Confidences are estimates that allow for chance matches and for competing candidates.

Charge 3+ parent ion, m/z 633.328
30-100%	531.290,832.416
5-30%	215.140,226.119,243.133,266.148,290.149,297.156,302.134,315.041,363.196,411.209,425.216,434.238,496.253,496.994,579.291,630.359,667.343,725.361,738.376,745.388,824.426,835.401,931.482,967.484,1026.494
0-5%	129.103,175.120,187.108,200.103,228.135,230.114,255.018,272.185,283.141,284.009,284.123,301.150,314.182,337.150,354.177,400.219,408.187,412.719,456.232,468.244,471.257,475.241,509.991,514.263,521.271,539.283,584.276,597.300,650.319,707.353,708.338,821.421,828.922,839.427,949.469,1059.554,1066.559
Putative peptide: LEPQAQATQVSDVPATSR
Match probability: 99%
Alternative assignments: none close
Elemental formula: C79H132N24O30
Monoisotopic mass: 1896.9541 Da
Matched intensity: 79%
Bond coverage: 14 of 17
Taxon: Homo sapiens
Measured neutral mass: 1896.962 Da
What each peak is: y1 at 175.120, y3 at 363.196, y4 at 434.238, y5 at 531.290, y5(2+) at 266.148, y6 at 630.359, y7 at 745.388, y8 at 832.416, y9 at 931.482, y10 at 1059.554, b2 at 243.133, b4 at 468.244, b5 at 539.283, b6 at 667.343, b7 at 738.376, b8 at 839.427, b9 at 967.484, b10 at 1066.559, y5-17 at 514.263, y14-17(2+) at 707.353, b5-18 at 521.271, b6-17 at 650.319, b8-18 at 821.421, b9-18 at 949.469, a2 at 215.140, internal VS at 187.108, internal QA at 200.103, internal PQ at 226.119, internal QV at 228.135, internal TQ at 230.114, internal QAT-18 at 283.141, internal VSD-18 at 284.123, internal PQA at 297.156, internal QAT at 301.150, internal VSD at 302.134, internal ATQV at 400.219, internal PQAQ at 425.216, internal PQAQA at 496.253, internal PQAQAT at 597.300

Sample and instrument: The sample is from Homo sapiens. MS2 fragmentation method: HCD.